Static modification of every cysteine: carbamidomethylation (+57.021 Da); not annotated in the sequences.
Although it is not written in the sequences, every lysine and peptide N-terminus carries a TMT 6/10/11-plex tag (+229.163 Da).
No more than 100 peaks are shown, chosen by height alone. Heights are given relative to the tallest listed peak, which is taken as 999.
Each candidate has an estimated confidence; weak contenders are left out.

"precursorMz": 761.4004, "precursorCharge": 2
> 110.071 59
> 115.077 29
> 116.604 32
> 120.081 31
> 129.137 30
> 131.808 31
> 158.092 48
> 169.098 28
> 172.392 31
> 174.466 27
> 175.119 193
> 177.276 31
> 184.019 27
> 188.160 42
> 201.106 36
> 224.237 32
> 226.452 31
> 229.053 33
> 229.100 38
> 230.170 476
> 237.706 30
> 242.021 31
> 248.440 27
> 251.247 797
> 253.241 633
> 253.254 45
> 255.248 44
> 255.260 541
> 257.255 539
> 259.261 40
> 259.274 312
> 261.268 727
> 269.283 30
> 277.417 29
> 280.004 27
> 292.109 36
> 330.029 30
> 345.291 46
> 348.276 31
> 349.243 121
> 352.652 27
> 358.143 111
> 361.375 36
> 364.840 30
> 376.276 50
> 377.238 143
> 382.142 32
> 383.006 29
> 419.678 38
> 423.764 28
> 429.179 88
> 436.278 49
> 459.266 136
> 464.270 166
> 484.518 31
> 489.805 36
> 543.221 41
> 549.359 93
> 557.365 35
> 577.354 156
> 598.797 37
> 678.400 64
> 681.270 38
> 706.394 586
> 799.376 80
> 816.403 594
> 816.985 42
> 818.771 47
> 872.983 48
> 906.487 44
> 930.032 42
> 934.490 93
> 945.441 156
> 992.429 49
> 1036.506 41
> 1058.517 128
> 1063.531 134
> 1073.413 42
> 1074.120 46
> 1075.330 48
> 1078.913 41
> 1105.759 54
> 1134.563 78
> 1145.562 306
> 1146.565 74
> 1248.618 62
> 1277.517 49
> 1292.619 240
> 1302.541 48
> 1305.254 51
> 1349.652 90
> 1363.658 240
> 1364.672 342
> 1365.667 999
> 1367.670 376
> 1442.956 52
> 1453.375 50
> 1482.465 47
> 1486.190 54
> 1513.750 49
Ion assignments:
175.119	y1 +R
459.266	y4 +ANV
816.403	y7 +PME
945.441	y8 +E
1058.517	y9 +I
1145.562	y10 +S
377.238	b1 +F
464.270	b2 +S
577.354	b3 +I
706.394	b4 +E
934.490	b6 +PM
1063.531	b7 +E
1134.563	b8 +A
1248.618	b9 +N
158.092	y1-NH3
799.376	y7-NH3
349.243	a1
436.278	a2
549.359	a3
678.400	a4
358.143	internal EPM
429.179	internal PMEA
543.221	internal PMEAN
120.081	imm F
230.170	cleaved tag
129.137	reporter
1146.565	y10 iso1
Possible identities:
#1 FSIEPMEANVR (99%)
Modified residues: only the fixed ones
Elemental formula: C64[13C]4H109N16[15N]O20S
Calculated monoisotopic mass: 1520.7860 Da
Precursor mass error: +0.2 ppm
Intensity explained: 34%
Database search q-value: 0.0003
Measured neutral mass: 1520.786 Da

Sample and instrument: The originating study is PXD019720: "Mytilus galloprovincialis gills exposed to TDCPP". Origin (species): Mytilus galloprovincialis. The sample: run type: fraction series; material: gills; mixed conditions: control, solvent control (acetone) and TDCPP 10 µg/L at 7 and 28 days; extract: high pH reversed-phase peptide fraction; fraction: fraction 4. Peptides were produced with trypsin as the protease. Analysis was carried out on LTQ Orbitrap Elite.